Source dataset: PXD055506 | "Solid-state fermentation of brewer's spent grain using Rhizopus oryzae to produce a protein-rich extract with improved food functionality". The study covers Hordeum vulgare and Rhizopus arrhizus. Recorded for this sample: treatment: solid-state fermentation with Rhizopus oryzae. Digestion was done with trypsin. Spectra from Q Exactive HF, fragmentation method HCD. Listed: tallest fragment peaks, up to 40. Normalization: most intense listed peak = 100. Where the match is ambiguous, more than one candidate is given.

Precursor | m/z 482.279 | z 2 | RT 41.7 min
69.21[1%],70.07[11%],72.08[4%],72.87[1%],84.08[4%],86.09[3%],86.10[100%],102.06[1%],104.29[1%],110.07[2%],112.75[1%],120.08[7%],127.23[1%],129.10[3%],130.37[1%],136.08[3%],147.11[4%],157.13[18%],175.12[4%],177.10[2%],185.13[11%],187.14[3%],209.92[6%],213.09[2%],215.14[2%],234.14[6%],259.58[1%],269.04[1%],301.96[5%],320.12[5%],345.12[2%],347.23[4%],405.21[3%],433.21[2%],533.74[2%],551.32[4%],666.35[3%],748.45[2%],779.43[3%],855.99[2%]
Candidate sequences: {"LALDGFLSK": "99%"}
PTMs: none
Molecular formula: C45H74N10O13
Theoretical neutral mass: 962.5437 Da
Cleavages seen: 6 of 8
Observed mass: 962.543 Da
Marked peaks: imm K-NH3 at 84.08; imm L/I at 86.10; imm F at 120.08; y1-H2O at 129.10; y1 at 147.11; a2 at 157.13; b2 at 185.13; y2 at 234.14; DGF internal at 320.12; y3 at 347.23; GFLS internal at 405.21; LDGF internal at 433.21; y5 at 551.32; y6 at 666.35; y7 at 779.43